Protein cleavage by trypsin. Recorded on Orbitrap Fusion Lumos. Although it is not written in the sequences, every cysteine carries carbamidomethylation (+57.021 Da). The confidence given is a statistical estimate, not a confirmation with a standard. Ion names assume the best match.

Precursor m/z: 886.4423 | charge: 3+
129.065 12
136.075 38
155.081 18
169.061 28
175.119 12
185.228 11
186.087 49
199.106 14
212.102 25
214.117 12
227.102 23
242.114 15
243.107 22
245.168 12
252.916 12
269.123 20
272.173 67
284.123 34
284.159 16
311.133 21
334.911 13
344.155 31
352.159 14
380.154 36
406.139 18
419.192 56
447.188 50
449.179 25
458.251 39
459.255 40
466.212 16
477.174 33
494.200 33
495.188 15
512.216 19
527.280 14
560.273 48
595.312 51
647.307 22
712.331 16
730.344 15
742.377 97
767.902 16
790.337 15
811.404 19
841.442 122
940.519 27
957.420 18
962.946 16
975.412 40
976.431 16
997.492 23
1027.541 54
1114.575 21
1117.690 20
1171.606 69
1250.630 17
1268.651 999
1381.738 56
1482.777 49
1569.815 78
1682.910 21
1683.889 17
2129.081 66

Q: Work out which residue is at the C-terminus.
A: That is arginine (R).

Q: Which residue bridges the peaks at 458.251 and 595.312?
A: The spacing comes out at 137.061. That corresponds to histidine (H), residue mass 137.059.

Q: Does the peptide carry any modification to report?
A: No, nothing to report.

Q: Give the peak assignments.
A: 175.12 [y1]; 272.17 [y2]; 458.25 [y3]; 595.31 [y4]; 742.38 [y5]; 841.44 [y6]; 940.52 [y7]; 1027.54 [y8]; 1114.58 [y9]; 1171.61 [y10]; 1268.65 [y11]; 1381.74 [y12]; 1482.78 [y13]; 1569.82 [y14]; 1682.91 [y15]; 2129.08 [y19]; 186.09 [b2]; 243.11 [b3]; 344.16 [b4]; 975.41 [b10]; 1250.63 [y11-H2O]; 169.06 [b2-NH3]; 512.22 [b6-NH3]; 957.42 [b10-H2O]; 155.08 [int. PG]; 199.11 [int. PE-CO]; 212.10 [int. NP]; 227.10 [int. PE]; 242.11 [int. PGS]; 284.12 [int. PEG]; 447.19 [int. PEGY]; 527.28 [int. PGSSVV]; 560.27 [int. PEGYI]; 647.31 [int. PEGYIS]; 136.08 [Imm-Y]

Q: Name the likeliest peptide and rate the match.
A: GQGTANPEGYISTLPGSSVVFHWPR [very strong, 99%]